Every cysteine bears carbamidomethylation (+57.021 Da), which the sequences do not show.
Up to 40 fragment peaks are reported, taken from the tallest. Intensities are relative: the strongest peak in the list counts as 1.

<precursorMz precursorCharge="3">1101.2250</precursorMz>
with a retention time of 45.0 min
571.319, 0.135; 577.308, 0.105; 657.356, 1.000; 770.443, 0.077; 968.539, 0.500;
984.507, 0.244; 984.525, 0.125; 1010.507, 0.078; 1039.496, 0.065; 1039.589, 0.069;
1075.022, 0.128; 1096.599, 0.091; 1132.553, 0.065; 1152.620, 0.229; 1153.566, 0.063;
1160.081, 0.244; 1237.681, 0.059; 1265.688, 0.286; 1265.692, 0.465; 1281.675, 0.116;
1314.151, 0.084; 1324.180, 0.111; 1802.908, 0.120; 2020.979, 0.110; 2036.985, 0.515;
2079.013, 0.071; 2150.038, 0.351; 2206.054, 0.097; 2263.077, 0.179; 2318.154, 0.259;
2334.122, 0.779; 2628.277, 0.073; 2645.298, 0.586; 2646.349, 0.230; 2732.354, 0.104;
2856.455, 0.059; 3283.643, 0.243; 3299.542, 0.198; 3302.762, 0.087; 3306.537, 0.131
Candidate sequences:
  VRDISPGSTAPAIPYNYSMGAGGAPTIPLQDGK - strong
Modifications: none
Formula: C145H229N39O47S
Intensity explained: 71%
Cleavages seen: 13 of 32
Peaks accounted for:
571.319, 0.135 b_5; 577.308, 0.105 y_12 2+; 657.356, 1.000 y_6; 770.443, 0.077 y_7; 968.539, 0.500 y_9;
984.507, 0.244 b_10; 984.525, 0.125 ?; 1010.507, 0.078 ?; 1039.496, 0.065 b_20 2+; 1039.589, 0.069 y_10;
1075.022, 0.128 b_21 2+; 1096.599, 0.091 y_11; 1132.553, 0.065 ?; 1152.620, 0.229 ?; 1153.566, 0.063 ?;
1160.081, 0.244 ?; 1237.681, 0.059 a_13; 1265.688, 0.286 b_13; 1265.692, 0.465 ?; 1281.675, 0.116 y_14;
1314.151, 0.084 b_27-H2O 2+; 1324.180, 0.111 ?; 1802.908, 0.120 b_17; 2020.979, 0.110 b_19; 2036.985, 0.515 y_20;
2079.013, 0.071 ?; 2150.038, 0.351 y_21; 2206.054, 0.097 b_22; 2263.077, 0.179 b_23; 2318.154, 0.259 y_23;
2334.122, 0.779 b_24; 2628.277, 0.073 b_27-NH3; 2645.298, 0.586 b_27; 2646.349, 0.230 ?; 2732.354, 0.104 ?;
2856.455, 0.059 ?; 3283.643, 0.243 ?; 3299.542, 0.198 ?; 3302.762, 0.087 ?; 3306.537, 0.131 ?

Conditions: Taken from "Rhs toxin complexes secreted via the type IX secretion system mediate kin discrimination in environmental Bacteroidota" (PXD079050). Species of origin: Chryseobacterium nematophagum. Recorded for this sample: material: culture supernatant (secreted proteins); genotype: wild type; time: overnight culture; extract: TCA precipitation. Proteolysis was carried out with trypsin. Acquired on timsTOF HT.